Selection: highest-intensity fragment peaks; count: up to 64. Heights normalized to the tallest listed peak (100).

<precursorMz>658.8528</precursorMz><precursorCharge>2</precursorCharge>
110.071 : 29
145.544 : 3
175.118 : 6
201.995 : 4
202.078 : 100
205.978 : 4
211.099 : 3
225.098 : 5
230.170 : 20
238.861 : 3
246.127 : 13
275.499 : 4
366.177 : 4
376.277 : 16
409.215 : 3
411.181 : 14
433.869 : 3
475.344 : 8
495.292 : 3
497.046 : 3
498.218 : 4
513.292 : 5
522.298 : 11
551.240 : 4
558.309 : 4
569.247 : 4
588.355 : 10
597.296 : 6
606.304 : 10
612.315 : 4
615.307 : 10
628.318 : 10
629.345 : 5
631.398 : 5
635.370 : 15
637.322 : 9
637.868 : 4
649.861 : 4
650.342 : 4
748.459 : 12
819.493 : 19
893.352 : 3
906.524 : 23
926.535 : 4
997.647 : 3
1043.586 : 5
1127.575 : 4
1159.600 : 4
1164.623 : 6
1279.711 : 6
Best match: C[Carbamidomethyl]IHSAIC[Carbamidomethyl]VK[TMT6plex]
Estimated confidence: 99%
PTMs: carbamidomethylation on C1, carbamidomethylation on C7 and a TMT 6/10/11-plex tag on K9
Calculated monoisotopic mass: 1315.6944 Da
Precursor mass error: -2.5 ppm
Cleavages seen: 7 of 8
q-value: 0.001
Precursor neutral mass: 1315.691 Da
Stretches of unproven order: C1-I2
Ions assigned: Imm-H (110.071); y6+ (906.524); intact tag (230.170); y5+ (819.493); y1+ (376.277); y3+ (635.370); b3+ (411.181); a2+ (246.127); y4+ (748.459); y7++ (522.298); y2+ (475.344); y7+ (1043.586); y7-H2O++ (513.292); int HS (225.098); precursor-NH3++ (650.342); b5-H2O+ (551.240); b4+ (498.218); b5+ (569.247)

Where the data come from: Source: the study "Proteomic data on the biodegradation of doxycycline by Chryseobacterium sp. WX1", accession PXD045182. Sample species: Chryseobacterium sp. P567. Sample conditions: strain: WX1; material: cells; time: 24 h; medium: doxycycline degradation medium. The digesting enzyme was trypsin. The fragmentation method was HCD, and the measurements were made on Orbitrap Exploris 480.